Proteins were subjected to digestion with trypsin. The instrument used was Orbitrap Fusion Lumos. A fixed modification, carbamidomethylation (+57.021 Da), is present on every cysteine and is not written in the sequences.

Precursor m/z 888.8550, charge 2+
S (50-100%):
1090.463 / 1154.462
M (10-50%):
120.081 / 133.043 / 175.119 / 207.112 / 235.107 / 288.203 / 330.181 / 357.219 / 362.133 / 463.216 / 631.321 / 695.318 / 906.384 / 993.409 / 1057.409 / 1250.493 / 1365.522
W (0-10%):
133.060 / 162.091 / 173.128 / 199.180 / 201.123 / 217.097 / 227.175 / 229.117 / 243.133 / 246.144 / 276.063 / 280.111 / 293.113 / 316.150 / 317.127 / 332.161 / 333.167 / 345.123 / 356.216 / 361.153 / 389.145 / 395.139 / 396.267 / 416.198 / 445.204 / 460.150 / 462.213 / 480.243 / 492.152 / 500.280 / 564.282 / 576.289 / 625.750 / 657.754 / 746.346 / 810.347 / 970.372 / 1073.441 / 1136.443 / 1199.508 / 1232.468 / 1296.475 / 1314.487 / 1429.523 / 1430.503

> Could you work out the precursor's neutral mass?
1775.695 Da, from (m/z − 1.00728) × 2.

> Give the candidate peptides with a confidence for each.
  FSLDCPSCDMM[Oxidation]ELR (prob. 95%)

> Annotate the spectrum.
1090.463 y(9)-CH4SO | 1154.462 y(9) | 1250.493 y(10)-CH4SO | 235.107 b(2) | 120.081 imm F | 463.216 b(4) | 631.321 y(5)-CH4SO | 207.112 a(2) | 993.409 y(8)-CH4SO | 1365.522 y(11)-CH4SO | 695.318 y(5) | 330.181 b(3)-H2O | 1057.409 y(8) | 288.203 y(2) | 906.384 y(7)-CH4SO | 175.119 y(1) | 133.043 imm C(cam) | 276.063 int DC | 316.150 int SLD | 1314.487 y(10) | 201.123 int SL | 810.347 y(6) | 173.128 int SL-CO | 217.097 b(2)-H2O | 1136.443 y(9)-H2O | 970.372 y(7) | 657.754 y(10)++ | 1429.523 y(11) | 746.346 y(6)-CH4SO | 564.282 y(4) | 460.150 int DCPS | 229.117 int LD | 243.133 int EL | 625.750 y(10)-CH4SO++ | 345.123 int CPS | 445.204 b(4)-H2O | 500.280 y(4)-CH4SO | 1296.475 y(10)-H2O